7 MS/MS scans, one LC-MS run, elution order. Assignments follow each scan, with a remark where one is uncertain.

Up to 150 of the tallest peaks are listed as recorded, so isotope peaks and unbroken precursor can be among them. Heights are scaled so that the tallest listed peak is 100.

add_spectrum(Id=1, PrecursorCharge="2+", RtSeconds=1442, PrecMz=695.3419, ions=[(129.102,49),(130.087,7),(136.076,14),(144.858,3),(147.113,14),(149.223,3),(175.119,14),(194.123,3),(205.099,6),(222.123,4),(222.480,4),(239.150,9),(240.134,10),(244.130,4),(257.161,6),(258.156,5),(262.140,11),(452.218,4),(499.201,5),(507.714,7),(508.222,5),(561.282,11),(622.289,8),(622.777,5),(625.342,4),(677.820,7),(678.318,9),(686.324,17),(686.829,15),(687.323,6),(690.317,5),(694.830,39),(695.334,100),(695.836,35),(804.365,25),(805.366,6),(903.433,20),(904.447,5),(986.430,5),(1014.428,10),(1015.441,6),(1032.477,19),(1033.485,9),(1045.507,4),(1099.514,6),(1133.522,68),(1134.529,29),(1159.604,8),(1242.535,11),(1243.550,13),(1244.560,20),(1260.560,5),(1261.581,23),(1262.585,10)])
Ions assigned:
* 1133.522 = y9
* 1134.529 = y9 isotope
* 804.365 = y6
* 1261.581 = y10
* 903.433 = y7
* 1244.560 = y10-17
* 1032.477 = y8
* 175.119 = y1
* 561.282 = y4
* 1262.585 = y10 isotope
* 240.134 = b2-17
* 239.150 = b2-18
* 1033.485 = y8 isotope
* 622.289 = y10-18(2+)
* 257.161 = b2
* 805.366 = y6 isotope
* 690.317 = y5
* 622.777 = y10-17(2+)
* 452.218 = y7(2+)
First choice: KQTEVNEAWER
Certainty: near certain
Bond coverage: 8 of 10
Order not fixed by the main ion series: A8-E10

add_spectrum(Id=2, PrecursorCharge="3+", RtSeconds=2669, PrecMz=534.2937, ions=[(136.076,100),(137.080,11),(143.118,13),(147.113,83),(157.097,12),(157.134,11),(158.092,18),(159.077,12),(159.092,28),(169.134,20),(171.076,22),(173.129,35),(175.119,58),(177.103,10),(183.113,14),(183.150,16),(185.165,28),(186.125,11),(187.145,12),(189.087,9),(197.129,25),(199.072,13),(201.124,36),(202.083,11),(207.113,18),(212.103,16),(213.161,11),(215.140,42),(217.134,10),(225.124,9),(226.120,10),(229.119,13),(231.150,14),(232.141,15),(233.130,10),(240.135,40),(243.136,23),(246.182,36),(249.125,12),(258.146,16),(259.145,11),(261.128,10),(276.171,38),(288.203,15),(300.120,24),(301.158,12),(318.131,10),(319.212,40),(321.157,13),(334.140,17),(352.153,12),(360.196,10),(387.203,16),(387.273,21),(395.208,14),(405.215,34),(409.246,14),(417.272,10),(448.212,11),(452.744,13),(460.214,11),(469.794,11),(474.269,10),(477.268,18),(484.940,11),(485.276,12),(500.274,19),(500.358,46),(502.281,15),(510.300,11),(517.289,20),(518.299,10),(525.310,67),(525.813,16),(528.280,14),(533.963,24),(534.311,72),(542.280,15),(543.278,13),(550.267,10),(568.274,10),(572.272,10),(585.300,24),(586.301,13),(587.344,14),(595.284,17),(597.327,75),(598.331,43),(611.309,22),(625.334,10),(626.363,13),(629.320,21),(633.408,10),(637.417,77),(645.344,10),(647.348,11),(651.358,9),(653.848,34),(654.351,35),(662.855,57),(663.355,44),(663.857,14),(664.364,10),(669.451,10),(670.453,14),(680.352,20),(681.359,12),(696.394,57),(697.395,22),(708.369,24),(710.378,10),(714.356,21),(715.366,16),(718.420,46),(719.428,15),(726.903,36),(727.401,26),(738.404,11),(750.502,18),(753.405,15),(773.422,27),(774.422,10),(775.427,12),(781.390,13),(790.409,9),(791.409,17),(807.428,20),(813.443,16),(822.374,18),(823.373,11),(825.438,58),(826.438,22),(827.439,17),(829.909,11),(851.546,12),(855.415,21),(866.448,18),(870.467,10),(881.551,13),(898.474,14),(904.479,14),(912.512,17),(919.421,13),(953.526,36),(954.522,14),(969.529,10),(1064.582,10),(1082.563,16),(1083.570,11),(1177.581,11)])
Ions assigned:
* 136.076 = immonium Y
* 147.113 = y1
* 597.327 = y5
* 825.438 = y7
* 696.394 = y6
* 598.331 = y5 isotope
* 246.182 = y2
* 953.526 = y8
* 726.903 = y12(2+)
* 727.401 = y12(2+) isotope
* 533.963 = precursor(3+)
* 697.395 = y6 isotope
* 826.438 = y7 isotope
* 807.428 = y7-18
* 500.274 = EEIK internal
* 477.268 = y8(2+)
* 334.140 = STY-18 internal
* 827.439 = y7 2nd isotope
* 502.281 = b8(2+)
* 954.522 = y8 isotope
* 528.280 = precursor-17(3+)
* 409.246 = y3
* 904.479 = b7
* 452.744 = b7(2+)
* 249.125 = a2
* 352.153 = STY internal
* 775.427 = b6
* 485.276 = y12(3+) isotope
* 510.300 = y4
* 647.348 = b5
* 137.080 = immonium Y isotope
* 484.940 = y12(3+)
First choice: FEEIKKEVSTYVK as its M+1 isotope
Certainty: near certain
Bond coverage: 9 of 12
Order not fixed by the main ion series: E2-K5

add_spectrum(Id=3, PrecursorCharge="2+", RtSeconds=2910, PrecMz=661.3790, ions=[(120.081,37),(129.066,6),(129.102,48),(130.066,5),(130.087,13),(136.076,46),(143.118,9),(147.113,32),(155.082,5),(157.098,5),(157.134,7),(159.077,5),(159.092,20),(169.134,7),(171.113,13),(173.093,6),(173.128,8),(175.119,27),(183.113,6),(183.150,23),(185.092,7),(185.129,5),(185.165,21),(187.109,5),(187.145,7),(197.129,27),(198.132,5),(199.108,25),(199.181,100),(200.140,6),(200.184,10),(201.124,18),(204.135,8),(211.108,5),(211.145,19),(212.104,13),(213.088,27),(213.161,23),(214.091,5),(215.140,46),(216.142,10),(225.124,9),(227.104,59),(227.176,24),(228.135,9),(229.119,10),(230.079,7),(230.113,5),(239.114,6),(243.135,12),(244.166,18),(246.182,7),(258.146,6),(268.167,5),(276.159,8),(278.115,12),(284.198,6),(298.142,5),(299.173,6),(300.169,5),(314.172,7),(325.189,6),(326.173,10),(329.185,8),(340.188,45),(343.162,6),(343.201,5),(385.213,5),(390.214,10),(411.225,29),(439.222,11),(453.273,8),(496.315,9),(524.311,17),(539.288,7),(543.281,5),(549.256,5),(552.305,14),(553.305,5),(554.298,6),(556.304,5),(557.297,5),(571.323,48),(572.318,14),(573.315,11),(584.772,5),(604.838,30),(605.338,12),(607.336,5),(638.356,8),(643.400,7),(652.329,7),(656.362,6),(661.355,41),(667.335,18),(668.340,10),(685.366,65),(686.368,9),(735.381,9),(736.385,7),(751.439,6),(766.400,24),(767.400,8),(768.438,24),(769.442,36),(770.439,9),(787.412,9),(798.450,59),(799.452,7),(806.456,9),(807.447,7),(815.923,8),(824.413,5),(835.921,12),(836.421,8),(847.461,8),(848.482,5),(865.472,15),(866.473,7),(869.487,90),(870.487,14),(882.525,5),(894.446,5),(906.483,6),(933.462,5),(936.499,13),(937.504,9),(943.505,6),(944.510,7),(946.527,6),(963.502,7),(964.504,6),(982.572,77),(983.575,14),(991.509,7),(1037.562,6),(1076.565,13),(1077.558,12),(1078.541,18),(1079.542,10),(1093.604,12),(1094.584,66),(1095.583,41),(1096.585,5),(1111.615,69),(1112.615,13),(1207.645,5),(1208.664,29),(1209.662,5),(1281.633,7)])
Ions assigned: -
First choice: not identified

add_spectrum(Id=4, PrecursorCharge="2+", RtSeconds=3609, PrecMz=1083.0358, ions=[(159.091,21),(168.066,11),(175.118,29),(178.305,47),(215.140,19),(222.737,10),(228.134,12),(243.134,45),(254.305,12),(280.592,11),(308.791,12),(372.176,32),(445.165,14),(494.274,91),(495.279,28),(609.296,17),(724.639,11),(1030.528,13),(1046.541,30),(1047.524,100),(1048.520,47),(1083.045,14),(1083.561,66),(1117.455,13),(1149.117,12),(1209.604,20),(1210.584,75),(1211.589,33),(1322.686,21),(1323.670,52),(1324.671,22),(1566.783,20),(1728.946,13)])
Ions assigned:
* 1047.524 = y9
* 494.274 = y4
* 1210.584 = y10
* 1323.670 = y11
* 1048.520 = y9 isotope
* 243.134 = b2
* 1211.589 = y10 isotope
* 372.176 = b3
* 175.118 = y1
* 495.279 = y4 isotope
* 1324.671 = y11 isotope
* 159.091 = immonium W
* 1566.783 = y13
* 215.140 = a2
* 609.296 = y5
* 228.134 = LN internal
First choice: IEELNGWIYPNINN(deam)GVYR
Certainty: near certain
Bond coverage: 9 of 17
Order not fixed by the main ion series: I1-E2, L4-N5, G6-W7, P10-N13, G15-Y17

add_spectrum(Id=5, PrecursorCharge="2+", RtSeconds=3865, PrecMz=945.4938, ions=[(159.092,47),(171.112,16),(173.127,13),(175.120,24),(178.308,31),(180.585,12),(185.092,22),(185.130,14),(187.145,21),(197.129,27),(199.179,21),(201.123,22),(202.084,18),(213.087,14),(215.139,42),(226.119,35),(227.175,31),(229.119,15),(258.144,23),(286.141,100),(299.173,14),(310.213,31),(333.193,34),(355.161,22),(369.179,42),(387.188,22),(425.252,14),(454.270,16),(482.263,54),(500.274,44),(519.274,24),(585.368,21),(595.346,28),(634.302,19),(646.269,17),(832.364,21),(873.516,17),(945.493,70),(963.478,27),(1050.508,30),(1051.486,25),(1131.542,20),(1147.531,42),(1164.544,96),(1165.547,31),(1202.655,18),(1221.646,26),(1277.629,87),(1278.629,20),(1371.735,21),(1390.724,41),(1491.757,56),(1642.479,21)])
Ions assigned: -
First choice: unknown

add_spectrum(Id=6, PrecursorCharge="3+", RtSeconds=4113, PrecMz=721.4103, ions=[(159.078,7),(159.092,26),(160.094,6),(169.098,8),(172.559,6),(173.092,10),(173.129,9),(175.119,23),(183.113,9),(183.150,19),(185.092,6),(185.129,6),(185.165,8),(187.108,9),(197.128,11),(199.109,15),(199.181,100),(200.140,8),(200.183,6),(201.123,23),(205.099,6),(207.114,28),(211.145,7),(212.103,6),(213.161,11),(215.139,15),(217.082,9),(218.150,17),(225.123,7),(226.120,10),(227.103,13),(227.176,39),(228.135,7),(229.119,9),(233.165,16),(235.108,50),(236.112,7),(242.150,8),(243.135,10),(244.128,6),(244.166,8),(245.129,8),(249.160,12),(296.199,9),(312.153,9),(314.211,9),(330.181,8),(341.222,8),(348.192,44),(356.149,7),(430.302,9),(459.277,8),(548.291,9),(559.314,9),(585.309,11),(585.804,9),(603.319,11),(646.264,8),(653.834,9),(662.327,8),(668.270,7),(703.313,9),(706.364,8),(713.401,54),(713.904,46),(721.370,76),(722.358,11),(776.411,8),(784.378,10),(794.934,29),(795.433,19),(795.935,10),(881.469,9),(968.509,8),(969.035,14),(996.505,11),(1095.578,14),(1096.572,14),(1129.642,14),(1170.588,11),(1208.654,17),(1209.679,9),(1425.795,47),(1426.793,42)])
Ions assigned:
* 199.181 = a2
* 713.401 = y13(2+)
* 1425.795 = y13
* 713.904 = y13(2+) isotope
* 348.192 = ISF internal
* 1426.793 = y13 isotope
* 227.176 = b2
* 794.934 = y14(2+)
* 201.123 = y2-17
* 795.433 = y14(2+) isotope
* 218.150 = y2
* 1129.642 = y10
* 795.935 = y14(2+) 2nd isotope
* 430.302 = y4
* 314.211 = b3
* 296.199 = b3-18
* 200.140 = y2-18
* 330.181 = ISF-18 internal
* 200.183 = a2 isotope
First choice: LISFLYPAQN(deam)KDLLDVLAK
Certainty: likely

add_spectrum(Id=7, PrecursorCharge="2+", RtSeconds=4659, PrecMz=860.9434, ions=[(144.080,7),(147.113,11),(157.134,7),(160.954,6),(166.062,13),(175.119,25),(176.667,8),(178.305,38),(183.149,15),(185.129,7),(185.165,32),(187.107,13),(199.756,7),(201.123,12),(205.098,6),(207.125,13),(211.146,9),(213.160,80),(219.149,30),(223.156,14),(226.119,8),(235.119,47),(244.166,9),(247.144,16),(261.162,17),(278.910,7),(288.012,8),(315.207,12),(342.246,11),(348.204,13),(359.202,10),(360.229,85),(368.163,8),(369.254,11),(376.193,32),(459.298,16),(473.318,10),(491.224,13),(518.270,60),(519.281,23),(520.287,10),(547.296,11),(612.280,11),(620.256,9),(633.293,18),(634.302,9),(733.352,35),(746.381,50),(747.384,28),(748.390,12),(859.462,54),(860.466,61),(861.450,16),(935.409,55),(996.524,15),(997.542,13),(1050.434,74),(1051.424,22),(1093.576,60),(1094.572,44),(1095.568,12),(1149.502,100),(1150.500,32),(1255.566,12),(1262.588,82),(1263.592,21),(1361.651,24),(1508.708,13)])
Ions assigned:
* 1149.502 = y10
* 360.229 = b3
* 1262.588 = y11
* 213.160 = b2
* 1050.434 = y9
* 935.409 = y8
* 733.352 = y6
* 185.165 = a2
* 376.193 = y3
* 1150.500 = y10 isotope
* 219.149 = FV-28 internal
* 175.119 = y1
* 1361.651 = y12
* 1263.592 = y11 isotope
* 261.162 = LF internal
* 247.144 = FV internal
* 459.298 = b4
* 491.224 = y4
First choice: VLFVLVDSDVE(me)DNSR
Certainty: likely
Other contenders: VLFVLVDSD(me)VEDNSR (long shot)
These differ only in where the modification sits.

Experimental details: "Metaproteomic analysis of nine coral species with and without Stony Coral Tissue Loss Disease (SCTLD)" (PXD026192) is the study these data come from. Proteins were subjected to digestion with trypsin. Measured on Orbitrap Fusion Lumos.